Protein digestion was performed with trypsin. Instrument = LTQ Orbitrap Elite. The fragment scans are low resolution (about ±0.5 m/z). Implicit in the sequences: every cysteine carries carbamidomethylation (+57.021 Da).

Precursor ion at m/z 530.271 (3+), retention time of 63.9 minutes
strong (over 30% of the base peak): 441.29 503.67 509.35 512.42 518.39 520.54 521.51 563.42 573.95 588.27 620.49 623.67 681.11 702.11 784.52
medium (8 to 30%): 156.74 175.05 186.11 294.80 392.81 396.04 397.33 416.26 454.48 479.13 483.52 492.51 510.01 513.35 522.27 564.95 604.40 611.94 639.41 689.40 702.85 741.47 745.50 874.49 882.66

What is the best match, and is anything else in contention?
1) EVDVEKVTTFEHR	99%

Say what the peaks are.
mz,ion
175.05,y1
156.74,y2++
441.29,y3
588.27,y4
294.80,y4++
689.40,y5
396.04,y6++
509.35,y8++
573.95,y9++
623.67,y10++
416.26,y10+++
681.11,y11++
454.48,y11+++
639.41,b11++
564.95,y9-H2O++
492.51,b9-H2O++